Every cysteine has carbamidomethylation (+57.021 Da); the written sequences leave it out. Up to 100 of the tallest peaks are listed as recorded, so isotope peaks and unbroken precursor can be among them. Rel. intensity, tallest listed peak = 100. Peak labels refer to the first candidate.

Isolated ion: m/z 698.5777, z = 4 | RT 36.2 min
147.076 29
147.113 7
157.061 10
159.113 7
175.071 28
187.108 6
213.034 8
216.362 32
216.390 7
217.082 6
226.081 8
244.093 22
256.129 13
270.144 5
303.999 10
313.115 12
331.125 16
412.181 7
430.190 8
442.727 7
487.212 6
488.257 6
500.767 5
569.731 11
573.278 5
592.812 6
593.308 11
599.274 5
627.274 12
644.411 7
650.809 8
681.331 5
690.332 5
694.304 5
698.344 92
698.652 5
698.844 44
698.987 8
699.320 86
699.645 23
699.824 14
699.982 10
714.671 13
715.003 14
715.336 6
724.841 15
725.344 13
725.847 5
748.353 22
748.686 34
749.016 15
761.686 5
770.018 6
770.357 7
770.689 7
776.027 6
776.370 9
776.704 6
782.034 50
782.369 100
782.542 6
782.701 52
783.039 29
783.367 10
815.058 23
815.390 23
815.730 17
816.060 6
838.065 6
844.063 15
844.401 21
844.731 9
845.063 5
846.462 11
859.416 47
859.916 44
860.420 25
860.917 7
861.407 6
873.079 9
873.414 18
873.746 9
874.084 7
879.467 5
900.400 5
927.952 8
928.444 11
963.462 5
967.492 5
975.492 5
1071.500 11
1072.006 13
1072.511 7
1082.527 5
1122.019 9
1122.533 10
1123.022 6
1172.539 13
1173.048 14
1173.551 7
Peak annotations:
a2+: 147.076
y1+: 147.113
b2-H2O+: 157.061
int. SV-CO: 159.113
b2+: 175.071
int. SV: 187.108
int. SE: 217.082
b3-H2O+: 244.093
int. PAT: 270.144
b4-H2O+: 331.125
b5-H2O+: 430.190
y8++: 488.257
y16+++: 573.278
y5+: 644.411
y20+++: 714.671
y20+++ isotope: 715.003
y20+++ 2nd isotope: 715.336
y13++: 724.841
y13++ isotope: 725.344
y13++ 2nd isotope: 725.847
y21+++: 748.353
y21+++ isotope: 748.686
y21+++ 2nd isotope: 749.016
y22+++: 782.034
y22+++ isotope: 782.369
y22+++ 2nd isotope: 782.701
y22+++ 3rd isotope: 783.039
y23+++: 815.058
y23+++ isotope: 815.390
y23+++ 2nd isotope: 815.730
y23+++ 3rd isotope: 816.060
y24+++: 844.063
y24+++ isotope: 844.401
y24+++ 2nd isotope: 844.731
y24+++ 3rd isotope: 845.063
y7+: 846.462
y16++: 859.416
y16++ isotope: 859.916
y16++ 2nd isotope: 860.420
y16++ 3rd isotope: 860.917
y25+++: 873.079
y25+++ isotope: 873.414
y25+++ 2nd isotope: 873.746
y25+++ 3rd isotope: 874.084
y17++: 927.952
y18++: 963.462
y8+: 975.492
y20++: 1071.500
y20++ isotope: 1072.006
y20++ 2nd isotope: 1072.511
y21++: 1122.019
y22++: 1172.539
y22++ isotope: 1173.048
y22++ 2nd isotope: 1173.551
Likeliest peptide: SSSSVTTSEAHPATPSSSDESDLERVK (0.99)
PTMs: none
Chemical formula: C112H183N33O50
Share of listed intensity explained: 61%
Bonds covered: 14 of 26
Protein match: Vasodilator-stimulated phosphoprotein (VASP, Q2TA49)
Species: Bos taurus
Residues whose order the peaks leave open: S8-E9, P12-T14, P15-D19, S21-D22, L23-V26

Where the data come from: The analysed material came from Bos taurus. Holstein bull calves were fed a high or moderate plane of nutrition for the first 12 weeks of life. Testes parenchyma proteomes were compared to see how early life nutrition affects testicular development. Recorded for this sample: material: testes parenchyma. The peptides come from proteins digested with trypsin. Instrument: Q Exactive (fragmentation by HCD).